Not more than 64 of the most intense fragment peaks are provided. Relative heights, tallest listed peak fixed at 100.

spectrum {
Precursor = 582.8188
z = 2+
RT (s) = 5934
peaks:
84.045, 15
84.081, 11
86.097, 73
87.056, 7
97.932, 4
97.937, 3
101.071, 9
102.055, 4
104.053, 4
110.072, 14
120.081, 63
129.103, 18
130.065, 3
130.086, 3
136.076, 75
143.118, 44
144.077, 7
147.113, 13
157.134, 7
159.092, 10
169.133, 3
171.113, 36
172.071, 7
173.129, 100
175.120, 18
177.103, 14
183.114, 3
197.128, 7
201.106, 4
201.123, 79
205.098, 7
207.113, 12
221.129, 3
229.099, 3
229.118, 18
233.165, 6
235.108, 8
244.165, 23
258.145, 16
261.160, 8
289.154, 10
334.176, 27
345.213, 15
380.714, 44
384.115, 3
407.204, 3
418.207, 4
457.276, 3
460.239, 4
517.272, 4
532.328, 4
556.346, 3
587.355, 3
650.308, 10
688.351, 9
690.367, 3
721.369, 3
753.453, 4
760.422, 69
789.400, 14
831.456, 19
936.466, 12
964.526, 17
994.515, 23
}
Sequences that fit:
1) AVYAPMMLIR - very strong, 98%
Modifications: none | Error: +3.0 ppm | Intensity explained: 43% | Cleavages seen: 5 of 9 | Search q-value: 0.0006 | Protein match: Acyl-coenzyme A oxidase (NEMVEDRAFT_v1g170851, A7SI32) | Position in protein: 276-285 | Observed mass: 1163.623 Da
Labelled peaks: 86.097 [immonium L/I]; 104.053 [immonium M]; 136.076 [immonium Y]; 143.118 [a2]; 171.113 [b2]; 175.120 [y1]; 201.106 [PM-CO internal]; 207.113 [YA-CO internal]; 229.099 [PM internal]; 235.108 [YA internal]; 334.176 [b3]; 380.714 [y6(2+)]; 532.328 [y4]; 760.422 [y6]; 831.456 [y7]; 994.515 [y8]

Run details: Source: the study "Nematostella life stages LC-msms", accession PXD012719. The sample was taken from Nematostella vectensis. Proteolytic enzyme: trypsin. Setup: Q Exactive, HCD.